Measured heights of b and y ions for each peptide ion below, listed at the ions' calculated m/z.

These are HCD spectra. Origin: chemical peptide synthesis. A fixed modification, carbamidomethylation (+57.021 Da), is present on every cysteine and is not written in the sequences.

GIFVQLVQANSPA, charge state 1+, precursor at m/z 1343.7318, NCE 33
171.113	8	b_2
187.108	35	y_2
274.140	4	y_3
318.181	100	b_3
417.250	60	b_4
545.308	56	b_5
658.392	70	b_6
686.347	4	y_7
757.461	27	b_7
885.519	7	b_8
956.556	8	b_9

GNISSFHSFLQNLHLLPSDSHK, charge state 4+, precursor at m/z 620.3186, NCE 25
147.113	1	y_1
172.072	15	b_2
285.156	4	b_3
371.204	2	y_3
624.995	4	y_16 3+
630.838	1	y_11 2+
670.315	3	y_6
674.018	6	y_17 3+
694.868	2	y_12 2+
703.029	35	y_18 3+
703.357	25	b_19 3+
732.039	100	y_19 3+
732.367	62	b_20 3+
751.410	4	y_13 2+
769.734	45	y_20 3+
783.400	3	y_7
824.944	1	y_14 2+
868.460	6	y_15 2+
896.484	1	y_8

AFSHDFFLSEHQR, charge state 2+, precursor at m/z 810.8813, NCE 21
303.178	16	y_2
440.236	18	y_3
443.204	28	b_4
558.231	47	b_5
569.279	14	y_4
656.311	44	y_5
658.313	66	y_10 2+
701.829	100	y_11 2+
705.299	31	b_6
769.395	33	y_6
775.363	11	y_12 2+
852.367	19	b_7
916.464	36	y_7
965.452	28	b_8
1052.484	8	b_9
1063.532	45	y_8
1178.559	35	y_9
1181.526	19	b_10

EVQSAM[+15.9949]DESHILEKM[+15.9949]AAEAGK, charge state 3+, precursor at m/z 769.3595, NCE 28
147.113	7	y_1
204.134	5	y_2
229.118	14	b_2
275.171	7	y_3
357.177	12	b_3
404.214	5	y_4
444.209	4	b_4
532.276	7	y_10 2+
693.324	27	y_7
700.864	9	y_13 2+
765.385	12	y_14 2+
821.419	6	y_8
822.898	19	y_15 2+
896.416	31	y_16 2+
931.935	32	y_17 2+
950.461	7	y_9
975.451	100	y_18 2+
1039.480	25	y_19 2+
1063.545	6	y_10

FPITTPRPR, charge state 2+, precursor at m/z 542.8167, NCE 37
175.119	9	y_1
245.128	24	b_2
263.166	2	y_4 2+
272.172	9	y_2
313.690	2	y_5 2+
358.213	3	b_3
364.214	4	y_6 2+
420.756	7	y_7 2+
459.260	3	b_4
469.283	100	y_8 2+
525.326	19	y_4
560.308	1	b_5
626.373	10	y_5
727.421	36	y_6
813.462	2	b_7
840.505	21	y_7
910.515	2	b_8
937.558	6	y_8

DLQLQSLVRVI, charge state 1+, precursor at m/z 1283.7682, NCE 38
229.118	37	b_2
357.177	100	b_3
387.271	9	y_3
470.261	35	b_4
486.340	6	y_4
598.320	10	b_5
599.424	7	y_5
685.352	11	b_6
686.456	7	y_6
814.515	5	y_7
927.599	5	y_8
1053.605	17	b_9
1055.657	12	y_9
1168.741	42	y_10

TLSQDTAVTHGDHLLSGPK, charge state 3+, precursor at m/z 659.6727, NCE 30
147.113	2	y_1
215.139	27	b_2
244.166	2	y_2
301.187	3	y_3
302.171	3	b_3
376.227	1	y_7 2+
388.219	4	y_4
430.230	1	b_4
501.303	1	y_5
530.780	4	y_10 2+
581.304	5	y_11 2+
630.838	4	y_12 2+
666.357	6	y_13 2+
716.881	14	y_14 2+
751.446	4	y_7
774.394	26	y_15 2+
838.424	10	y_16 2+
838.916	7	b_16 2+
881.940	100	y_17 2+
923.495	7	y_9
1060.553	7	y_10
1161.601	8	y_11
1260.670	2	y_12

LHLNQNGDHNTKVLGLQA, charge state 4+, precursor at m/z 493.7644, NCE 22
218.114	2	y_2
251.150	14	b_2
303.672	2	b_5 2+
364.234	5	b_3
515.247	3	b_9 2+
528.946	8	b_14 3+
547.953	24	b_15 3+
585.648	100	b_16 3+
628.334	27	b_17 3+
683.857	2	y_13 2+
686.839	7	b_12 2+
736.374	7	b_13 2+
821.426	16	b_15 2+